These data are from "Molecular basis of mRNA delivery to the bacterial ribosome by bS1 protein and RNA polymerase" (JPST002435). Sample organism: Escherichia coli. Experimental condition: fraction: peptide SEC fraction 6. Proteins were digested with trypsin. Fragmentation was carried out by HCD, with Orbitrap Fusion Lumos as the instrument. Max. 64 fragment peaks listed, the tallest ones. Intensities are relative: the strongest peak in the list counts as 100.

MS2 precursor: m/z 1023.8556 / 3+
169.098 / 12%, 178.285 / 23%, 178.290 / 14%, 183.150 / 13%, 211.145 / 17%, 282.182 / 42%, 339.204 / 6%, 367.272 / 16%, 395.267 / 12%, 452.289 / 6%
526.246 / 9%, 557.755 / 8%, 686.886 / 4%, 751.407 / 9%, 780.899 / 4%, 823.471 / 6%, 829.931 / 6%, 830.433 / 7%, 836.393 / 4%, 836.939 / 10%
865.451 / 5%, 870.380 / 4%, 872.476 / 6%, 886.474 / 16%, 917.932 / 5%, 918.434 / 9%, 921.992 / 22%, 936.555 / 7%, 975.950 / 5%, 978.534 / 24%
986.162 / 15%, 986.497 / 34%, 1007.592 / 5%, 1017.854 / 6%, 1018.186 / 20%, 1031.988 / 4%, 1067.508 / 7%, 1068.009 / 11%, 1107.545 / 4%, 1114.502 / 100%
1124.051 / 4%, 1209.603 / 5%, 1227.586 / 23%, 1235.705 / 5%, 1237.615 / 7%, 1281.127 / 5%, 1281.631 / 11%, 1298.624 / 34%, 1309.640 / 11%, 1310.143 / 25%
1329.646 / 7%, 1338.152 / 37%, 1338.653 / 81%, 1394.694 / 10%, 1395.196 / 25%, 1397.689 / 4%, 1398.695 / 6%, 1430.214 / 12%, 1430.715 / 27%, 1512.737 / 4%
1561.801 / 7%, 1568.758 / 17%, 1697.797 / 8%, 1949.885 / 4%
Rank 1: LPALGGSGGLIAIDHEGNVALPFNTEGMYR
Probability correct: 0.99
Modifications: none
Formula: C136H213N37O42S
Monoisotopic mass: 3068.5390 Da
Explained intensity: 90%
Bond coverage: 20 of 29
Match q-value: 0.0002
Protein match: Isoaspartyl peptidase (iaaA, P37595)
Location: 268-297
Observed mass: 3068.545 Da
Residues whose order the peaks leave open: G8-L10, G17-N18, P22-F23, N24-E26, G27-R30
Fragment ions:
m/z 526.246: y(4)+
m/z 870.380: y(7)+
m/z 1114.502: y(9)+
m/z 557.755: y(9)++
m/z 1227.586: y(10)+
m/z 1298.624: y(11)+
m/z 1397.689: y(12)+
m/z 1568.758: y(14)+
m/z 1697.797: y(15)+
m/z 917.932: y(16)++
m/z 1949.885: y(17)+
m/z 1031.988: y(18)++
m/z 1067.508: y(19)++
m/z 1124.051: y(20)++
m/z 1237.615: y(23)++
m/z 1281.127: y(24)++
m/z 1309.640: y(25)++
m/z 1338.152: y(26)++
m/z 1394.694: y(27)++
m/z 1430.214: y(28)++
m/z 986.162: y(29)+++
m/z 211.145: b(2)+
m/z 282.182: b(3)+
m/z 395.267: b(4)+
m/z 452.289: b(5)+
m/z 823.471: b(10)+
m/z 936.555: b(11)+
m/z 1007.592: b(12)+
m/z 1235.705: b(14)+
m/z 686.886: b(15)++
m/z 751.407: b(16)++
m/z 836.939: b(18)++
m/z 886.474: b(19)++
m/z 921.992: b(20)++
m/z 978.534: b(21)++
m/z 1329.646: y(26)-NH3++
m/z 183.150: a(2)+
m/z 367.272: a(4)+
m/z 1017.854: precursor-H2O+++
m/z 1018.186: precursor-NH3+++
m/z 169.098: internal-PA
m/z 339.204: internal-PALG
m/z 918.434: y(16)++ 13C
m/z 986.497: y(29)+++ 13C
m/z 1068.009: y(19)++ 13C
m/z 1281.631: y(24)++ 13C
m/z 1310.143: y(25)++ 13C
m/z 1338.653: y(26)++ 13C
m/z 1395.196: y(27)++ 13C
m/z 1398.695: y(12)+ 13C
m/z 1430.715: y(28)++ 13C